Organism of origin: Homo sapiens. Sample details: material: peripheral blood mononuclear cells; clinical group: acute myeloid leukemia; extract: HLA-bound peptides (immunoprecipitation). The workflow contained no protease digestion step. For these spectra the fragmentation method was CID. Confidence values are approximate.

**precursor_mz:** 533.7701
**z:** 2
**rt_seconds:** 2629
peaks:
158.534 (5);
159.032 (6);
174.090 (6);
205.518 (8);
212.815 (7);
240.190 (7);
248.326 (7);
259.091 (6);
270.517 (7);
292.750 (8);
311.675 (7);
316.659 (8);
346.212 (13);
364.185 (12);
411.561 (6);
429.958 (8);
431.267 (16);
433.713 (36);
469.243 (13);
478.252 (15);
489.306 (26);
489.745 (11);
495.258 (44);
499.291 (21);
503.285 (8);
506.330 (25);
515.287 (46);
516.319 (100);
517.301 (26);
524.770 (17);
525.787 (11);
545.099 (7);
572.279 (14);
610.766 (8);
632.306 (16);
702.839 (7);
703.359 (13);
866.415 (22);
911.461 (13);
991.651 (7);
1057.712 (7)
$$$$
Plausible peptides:
* SLYAHPIEH (99%)
Theoretical neutral mass: 1065.5243 Da; Error: +1.2 ppm; Matched intensity: 30%; Species: Homo sapiens; Measured neutral mass: 1065.526 Da
Labelled peaks: y5++ at 316.659, b3+ at 364.185, y7++ at 433.713, y4+ at 495.258, p-H2O++ at 524.770, b5+ at 572.279, y5+ at 632.306, y6+ at 703.359, y7+ at 866.415, b8+ at 911.461